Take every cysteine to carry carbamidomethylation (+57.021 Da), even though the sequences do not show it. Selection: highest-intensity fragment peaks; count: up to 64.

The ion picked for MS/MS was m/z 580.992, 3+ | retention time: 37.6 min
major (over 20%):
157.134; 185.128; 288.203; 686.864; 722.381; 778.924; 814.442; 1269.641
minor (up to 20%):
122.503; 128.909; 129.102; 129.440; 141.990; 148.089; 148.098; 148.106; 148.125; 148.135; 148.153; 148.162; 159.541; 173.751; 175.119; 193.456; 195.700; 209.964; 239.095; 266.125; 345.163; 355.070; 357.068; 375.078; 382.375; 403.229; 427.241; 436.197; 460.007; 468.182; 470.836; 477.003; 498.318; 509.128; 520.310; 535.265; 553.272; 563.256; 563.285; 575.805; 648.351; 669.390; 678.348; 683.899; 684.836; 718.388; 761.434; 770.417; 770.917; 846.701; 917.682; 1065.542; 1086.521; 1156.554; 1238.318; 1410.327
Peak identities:
y1 +R: 175.12
y2 +L: 288.20
y3 +D: 403.23
y11++: 686.86
y12++ +A: 722.38
y13++ +I: 778.92
y14++ +A: 814.44
b2 +LA: 185.13
y11-NH3++: 678.35
y13-NH3++: 770.42
a2: 157.13
y13-NH3++ 13C: 770.92
Top hit: LAIALREQESNLDLR
Certainty: 0.99
Other possibilities: -
Mods: none
Matched intensity: 52%
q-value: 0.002
Protein: Protein YchN (ychN, P0AB53)
Position in protein: 24-38
Order taken from the database: L5-L12

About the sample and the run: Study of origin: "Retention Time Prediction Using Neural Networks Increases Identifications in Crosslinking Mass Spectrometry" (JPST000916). This sample is of Escherichia coli origin. Experimental condition: material: Fanconi anaemia monoubiquitin ligase complex; extract: SCX fractionation; fraction: SCX 16. Protease used: trypsin. Spectra from Q Exactive.